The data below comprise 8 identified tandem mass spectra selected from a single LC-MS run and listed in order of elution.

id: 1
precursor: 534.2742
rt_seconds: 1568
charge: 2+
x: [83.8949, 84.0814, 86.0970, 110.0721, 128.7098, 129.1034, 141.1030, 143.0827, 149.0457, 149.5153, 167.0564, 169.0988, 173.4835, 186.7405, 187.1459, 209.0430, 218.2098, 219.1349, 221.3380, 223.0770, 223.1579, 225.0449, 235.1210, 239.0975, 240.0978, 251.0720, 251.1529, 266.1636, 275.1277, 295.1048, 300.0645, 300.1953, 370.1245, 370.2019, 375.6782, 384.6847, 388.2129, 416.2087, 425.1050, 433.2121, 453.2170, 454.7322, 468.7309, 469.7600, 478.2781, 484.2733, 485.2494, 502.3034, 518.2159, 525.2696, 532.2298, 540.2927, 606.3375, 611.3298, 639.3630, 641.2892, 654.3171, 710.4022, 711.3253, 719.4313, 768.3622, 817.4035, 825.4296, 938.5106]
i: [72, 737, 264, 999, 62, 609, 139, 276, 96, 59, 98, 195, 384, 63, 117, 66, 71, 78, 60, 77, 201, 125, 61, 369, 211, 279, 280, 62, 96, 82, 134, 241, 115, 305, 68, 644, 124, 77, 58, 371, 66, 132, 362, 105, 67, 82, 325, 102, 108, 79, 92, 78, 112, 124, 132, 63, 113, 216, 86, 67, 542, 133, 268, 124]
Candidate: HLHHENPAL
Assignment confidence: 99%
Monoisotopic mass: 1066.5308 Da; Residues whose order the peaks leave open: H1-L2
What each peak is: imm(L/I) (86.0970), imm(H) (110.0721), a2 (223.1579), b2 (251.1529), y3 (300.1953), b3-H2O (370.2019), b6-H2O^2 (375.6782), b6^2 (384.6847), b3 (388.2129), b7^2 (433.2121), b8^2 (468.7309), HHEN internal (518.2159), b4 (525.2696), b5 (654.3171), b6 (768.3622), y7 (817.4035)

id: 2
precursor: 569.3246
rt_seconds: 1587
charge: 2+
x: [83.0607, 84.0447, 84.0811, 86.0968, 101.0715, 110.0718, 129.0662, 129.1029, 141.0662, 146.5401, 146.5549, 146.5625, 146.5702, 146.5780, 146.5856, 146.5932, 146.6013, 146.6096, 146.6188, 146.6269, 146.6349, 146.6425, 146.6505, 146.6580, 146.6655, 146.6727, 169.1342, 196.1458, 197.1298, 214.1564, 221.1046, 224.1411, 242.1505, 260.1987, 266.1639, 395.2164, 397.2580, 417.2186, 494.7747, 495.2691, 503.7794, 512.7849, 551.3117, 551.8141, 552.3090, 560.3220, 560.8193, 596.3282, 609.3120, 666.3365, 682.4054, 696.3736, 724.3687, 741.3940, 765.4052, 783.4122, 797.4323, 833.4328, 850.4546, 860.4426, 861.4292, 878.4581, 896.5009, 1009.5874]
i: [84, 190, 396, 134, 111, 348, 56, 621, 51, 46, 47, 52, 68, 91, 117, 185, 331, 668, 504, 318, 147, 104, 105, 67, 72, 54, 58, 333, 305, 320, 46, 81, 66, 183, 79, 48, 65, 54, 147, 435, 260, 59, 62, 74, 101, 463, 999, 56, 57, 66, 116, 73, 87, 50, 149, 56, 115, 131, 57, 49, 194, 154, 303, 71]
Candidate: QLVDREHKL
Assignment confidence: 99%
Monoisotopic mass: 1136.6302 Da; Residues whose order the peaks leave open: R5-E6
What each peak is: imm(E-H2O) (84.0447), imm(K-NH3) (84.0811), imm(L/I) (86.0968), a1 (101.0715), imm(H) (110.0718), a2 (214.1564), b2-H2O (224.1411), b2 (242.1505), y2 (260.1987), HK internal (266.1639), y3 (397.2580), b8-H2O^2 (494.7747), b8-NH3^2 (495.2691), b8^2 (503.7794), REHK internal (551.3117), prec-H2O^2 (560.3220), y5 (682.4054), b6-NH3 (724.3687), b6 (741.3940), y6 (797.4323), a7 (850.4546), b7-H2O (860.4426), b7-NH3 (861.4292), b7 (878.4581), y7 (896.5009), y8 (1009.5874)

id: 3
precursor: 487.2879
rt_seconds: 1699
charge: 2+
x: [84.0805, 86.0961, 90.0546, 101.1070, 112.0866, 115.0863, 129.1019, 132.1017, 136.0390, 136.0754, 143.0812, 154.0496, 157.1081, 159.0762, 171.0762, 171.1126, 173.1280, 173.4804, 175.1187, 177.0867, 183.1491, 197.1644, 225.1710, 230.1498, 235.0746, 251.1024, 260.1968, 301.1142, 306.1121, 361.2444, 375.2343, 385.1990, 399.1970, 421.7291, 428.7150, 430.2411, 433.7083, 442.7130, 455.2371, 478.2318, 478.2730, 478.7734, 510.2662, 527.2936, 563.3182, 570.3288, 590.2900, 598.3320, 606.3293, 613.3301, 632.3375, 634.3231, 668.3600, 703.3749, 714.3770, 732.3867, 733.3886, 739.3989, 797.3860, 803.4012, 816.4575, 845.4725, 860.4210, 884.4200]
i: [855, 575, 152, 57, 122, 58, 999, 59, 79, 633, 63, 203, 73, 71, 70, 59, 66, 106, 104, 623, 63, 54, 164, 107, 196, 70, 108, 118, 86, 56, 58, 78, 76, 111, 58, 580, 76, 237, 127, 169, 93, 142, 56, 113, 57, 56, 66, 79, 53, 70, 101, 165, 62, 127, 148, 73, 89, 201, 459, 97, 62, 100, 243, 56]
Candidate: KLNDAATKL
Assignment confidence: 90%
Monoisotopic mass: 972.5604 Da; Residues whose order the peaks leave open: N3-A6
What each peak is: imm(K-NH3) (84.0805), imm(L/I) (86.0961), a1 (101.1070), y1 (132.1017), y2 (260.1968), y3 (361.2444), prec-NH3^2 (478.7734), b6 (613.3301), b7 (714.3770), y7 (732.3867), y8 (845.4725)
Probably co-isolated: SM[Oxidation]AKSLYSA (2+, m/z 487.24): y1 (90.0546), y2 (177.0867), b2 (235.0746), b3 (306.1121), b6 (634.3231), y6 (668.3600), y7 (739.3989), b7 (797.3860), b8 (884.4200)

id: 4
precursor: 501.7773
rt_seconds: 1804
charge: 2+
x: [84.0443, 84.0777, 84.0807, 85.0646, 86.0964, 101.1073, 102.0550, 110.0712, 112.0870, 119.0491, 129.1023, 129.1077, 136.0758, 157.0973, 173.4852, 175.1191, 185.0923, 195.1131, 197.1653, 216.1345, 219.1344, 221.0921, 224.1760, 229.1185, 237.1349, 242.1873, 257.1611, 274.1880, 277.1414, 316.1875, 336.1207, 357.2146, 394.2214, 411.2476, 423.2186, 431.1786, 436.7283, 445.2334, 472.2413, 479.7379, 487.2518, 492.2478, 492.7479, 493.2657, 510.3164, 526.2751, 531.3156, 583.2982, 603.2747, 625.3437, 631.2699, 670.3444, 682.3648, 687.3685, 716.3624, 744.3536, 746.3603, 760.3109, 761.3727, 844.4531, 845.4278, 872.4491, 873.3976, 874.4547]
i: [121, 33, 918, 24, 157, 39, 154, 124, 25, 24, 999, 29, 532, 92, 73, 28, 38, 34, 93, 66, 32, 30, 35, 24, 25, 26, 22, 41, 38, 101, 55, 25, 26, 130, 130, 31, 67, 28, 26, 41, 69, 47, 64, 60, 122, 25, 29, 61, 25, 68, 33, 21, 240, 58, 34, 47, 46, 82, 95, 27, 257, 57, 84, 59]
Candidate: KLDDSKPSL
Assignment confidence: 90%
Monoisotopic mass: 1001.5393 Da; Residues whose order the peaks leave open: S5-K6, S8-L9
What each peak is: imm(K-NH3) (84.0807), imm(L/I) (86.0964), a1 (101.1073), y2 (219.1344), b2-H2O (224.1760), b2 (242.1873), y3 (316.1875), b3 (357.2146), b4 (472.2413), prec-NH3^2 (493.2657), y5 (531.3156), b6-NH3 (670.3444), b6 (687.3685), y7 (761.3727), y8 (874.4547)
Probably co-isolated: GVYGDVHRV (2+, m/z 501.26): b2 (157.0973), y2 (274.1880), y3 (411.2476), y4 (510.3164), y5 (625.3437), y6 (682.3648), y7 (845.4278)

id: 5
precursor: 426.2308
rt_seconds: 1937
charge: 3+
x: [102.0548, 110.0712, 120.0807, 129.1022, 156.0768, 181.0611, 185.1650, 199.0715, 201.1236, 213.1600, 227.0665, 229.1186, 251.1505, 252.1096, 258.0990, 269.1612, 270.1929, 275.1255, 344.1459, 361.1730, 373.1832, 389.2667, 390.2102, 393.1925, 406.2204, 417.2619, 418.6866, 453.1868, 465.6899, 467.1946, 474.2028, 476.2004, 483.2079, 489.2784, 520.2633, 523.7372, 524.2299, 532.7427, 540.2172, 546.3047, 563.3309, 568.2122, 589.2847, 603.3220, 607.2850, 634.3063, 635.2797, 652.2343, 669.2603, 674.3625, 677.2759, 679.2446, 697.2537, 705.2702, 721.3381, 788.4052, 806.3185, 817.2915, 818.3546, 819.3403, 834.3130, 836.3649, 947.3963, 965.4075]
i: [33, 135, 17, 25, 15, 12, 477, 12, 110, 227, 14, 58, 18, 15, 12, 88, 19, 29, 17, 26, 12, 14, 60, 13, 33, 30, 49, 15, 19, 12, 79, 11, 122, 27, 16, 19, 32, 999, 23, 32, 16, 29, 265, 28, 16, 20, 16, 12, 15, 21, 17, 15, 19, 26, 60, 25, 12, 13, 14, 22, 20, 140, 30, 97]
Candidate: RLFEQNVQRS
Assignment confidence: 90%
Monoisotopic mass: 1275.6684 Da; Residues whose order the peaks leave open: R1-L2, Q8-S10
What each peak is: imm(E) (102.0548), imm(F) (120.0807), b2 (270.1929), y3-NH3 (373.1832), a3 (389.2667), y3 (390.2102), b3 (417.2619), y4 (489.2784), b4 (546.3047), y5 (603.3220), b5 (674.3625), b6 (788.4052)

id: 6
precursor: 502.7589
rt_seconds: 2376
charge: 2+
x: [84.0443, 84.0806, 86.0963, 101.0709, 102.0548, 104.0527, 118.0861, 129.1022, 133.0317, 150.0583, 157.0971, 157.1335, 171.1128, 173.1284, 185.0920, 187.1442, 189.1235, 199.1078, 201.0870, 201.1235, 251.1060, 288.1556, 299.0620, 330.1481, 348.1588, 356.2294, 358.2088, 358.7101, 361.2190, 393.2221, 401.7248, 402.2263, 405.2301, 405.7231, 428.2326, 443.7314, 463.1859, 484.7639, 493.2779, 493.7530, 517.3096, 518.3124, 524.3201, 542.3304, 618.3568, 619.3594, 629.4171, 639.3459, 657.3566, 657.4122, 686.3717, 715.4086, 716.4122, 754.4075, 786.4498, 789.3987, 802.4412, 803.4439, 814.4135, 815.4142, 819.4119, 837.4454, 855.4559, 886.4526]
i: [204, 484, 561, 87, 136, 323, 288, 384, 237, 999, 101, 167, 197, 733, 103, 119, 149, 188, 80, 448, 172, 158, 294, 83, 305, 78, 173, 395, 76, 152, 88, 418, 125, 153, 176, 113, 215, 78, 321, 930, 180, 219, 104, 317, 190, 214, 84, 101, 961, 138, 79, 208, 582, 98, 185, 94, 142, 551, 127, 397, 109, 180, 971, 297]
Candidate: KLNSVDPTM
Assignment confidence: 99%
Monoisotopic mass: 1003.5008 Da; Residues whose order the peaks leave open: K1-N3, S4-V5
What each peak is: imm(K-NH3) (84.0806), imm(L/I) (86.0963), imm(M) (104.0527), y1 (150.0583), y2 (251.1060), y3-H2O (330.1481), y3 (348.1588), b3 (356.2294), b8^2 (428.2326), y4 (463.1859), prec-H2O^2 (493.7530), b5-H2O (524.3201), b5 (542.3304), b6-H2O (639.3459), b6 (657.3566), b7 (754.4075), b8-H2O (837.4454), b8 (855.4559)
Probably co-isolated: SLSPTGVSRV (2+, m/z 501.78): y1 (118.0861), b2 (201.1235), b3 (288.1556), y3 (361.2190), y5 (517.3096), y6 (618.3568), y7 (715.4086), y8 (802.4412)

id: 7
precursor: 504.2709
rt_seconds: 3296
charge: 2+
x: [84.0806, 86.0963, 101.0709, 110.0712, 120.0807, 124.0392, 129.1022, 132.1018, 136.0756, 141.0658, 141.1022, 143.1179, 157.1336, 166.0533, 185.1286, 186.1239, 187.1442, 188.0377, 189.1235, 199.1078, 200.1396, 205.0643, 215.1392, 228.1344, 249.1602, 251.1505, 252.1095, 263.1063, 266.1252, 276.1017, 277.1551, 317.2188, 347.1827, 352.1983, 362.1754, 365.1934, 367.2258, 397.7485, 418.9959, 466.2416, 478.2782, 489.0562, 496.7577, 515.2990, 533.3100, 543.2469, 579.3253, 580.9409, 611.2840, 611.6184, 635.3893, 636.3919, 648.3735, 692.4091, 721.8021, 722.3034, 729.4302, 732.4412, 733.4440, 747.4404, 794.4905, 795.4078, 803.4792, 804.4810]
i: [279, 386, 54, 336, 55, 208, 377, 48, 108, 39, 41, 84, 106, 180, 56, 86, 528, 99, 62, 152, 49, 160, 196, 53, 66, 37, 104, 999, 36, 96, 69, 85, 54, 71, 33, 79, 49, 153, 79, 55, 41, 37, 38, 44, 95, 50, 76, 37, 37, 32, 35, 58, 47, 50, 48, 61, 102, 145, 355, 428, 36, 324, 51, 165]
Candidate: GM[Oxidation]APFVRTL
Assignment confidence: 90%
Monoisotopic mass: 1006.5270 Da; Residues whose order the peaks leave open: G1-M2, F5-T8
What each peak is: imm(L/I) (86.0963), imm(F) (120.0807), y1 (132.1018), b2-CH4SO (141.0658), b2 (205.0643), y2-H2O (215.1392), b3 (276.1017), y5 (635.3893), y6 (732.4412), y7 (803.4792)
Probably co-isolated: TLHNIIKGL (2+, m/z 504.81): y2 (189.1235), y3 (317.2188), b3 (352.1983), b4 (466.2416), b5 (579.3253), b6 (692.4091), y7 (794.4905)

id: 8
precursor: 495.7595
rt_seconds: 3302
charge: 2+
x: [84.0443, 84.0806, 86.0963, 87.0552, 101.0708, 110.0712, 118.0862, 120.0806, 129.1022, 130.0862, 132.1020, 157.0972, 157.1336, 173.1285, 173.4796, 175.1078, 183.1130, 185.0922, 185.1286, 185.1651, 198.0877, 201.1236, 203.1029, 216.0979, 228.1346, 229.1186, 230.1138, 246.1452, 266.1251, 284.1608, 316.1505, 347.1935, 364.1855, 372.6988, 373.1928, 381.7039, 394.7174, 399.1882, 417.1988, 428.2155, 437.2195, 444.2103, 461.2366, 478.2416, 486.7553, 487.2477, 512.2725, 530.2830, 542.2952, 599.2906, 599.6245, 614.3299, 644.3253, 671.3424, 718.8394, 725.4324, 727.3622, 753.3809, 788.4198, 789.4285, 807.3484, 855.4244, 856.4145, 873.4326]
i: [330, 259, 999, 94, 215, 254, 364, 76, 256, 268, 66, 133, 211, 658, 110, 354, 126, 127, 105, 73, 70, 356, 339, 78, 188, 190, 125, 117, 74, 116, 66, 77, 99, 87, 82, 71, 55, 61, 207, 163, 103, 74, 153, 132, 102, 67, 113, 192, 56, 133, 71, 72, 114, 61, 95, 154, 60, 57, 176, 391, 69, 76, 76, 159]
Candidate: TTVDINTQV
Assignment confidence: 99%
Monoisotopic mass: 989.5029 Da; Residues whose order the peaks leave open: V3-D4
What each peak is: imm(Q-NH3) (84.0443), imm(L/I) (86.0963), imm(N) (87.0552), imm(Q) (101.0708), y1 (118.0862), TV-CO internal (173.1285), a2 (175.1078), TV-H2O internal (183.1130), b2-H2O (185.0922), NT-H2O internal (198.0877), TV internal (201.1236), b2 (203.1029), NT internal (216.0979), y2-H2O (228.1346), y2-NH3 (229.1186), TQ internal (230.1138), y2 (246.1452), b3-H2O (284.1608), TVD internal (316.1505), y3 (347.1935), b4-H2O (399.1882), b4 (417.1988), y4-NH3 (444.2103), y4 (461.2366), prec-H2O^2 (486.7553), prec-NH3^2 (487.2477), b5-H2O (512.2725), b5 (530.2830), b6 (644.3253), y6-H2O (671.3424), b7-H2O (727.3622), y7 (788.4198), b8-H2O (855.4244), b8-NH3 (856.4145), b8 (873.4326)

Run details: Sampled organism(s): Homo sapiens. Recorded for this sample: run type: fraction series; strain: SK-N-MC expressing HLA-A*02:01; material: cells; health: Ewing sarcoma; treatment: interferon gamma; dose: 100 IU/mL; time: 24 h; extract: HLA class I peptides (bb7.2 immunoprecipitation); fraction: 3. Take into account that no protease digestion was applied to these peptides. Spectra from Orbitrap Fusion, fragmentation method HCD.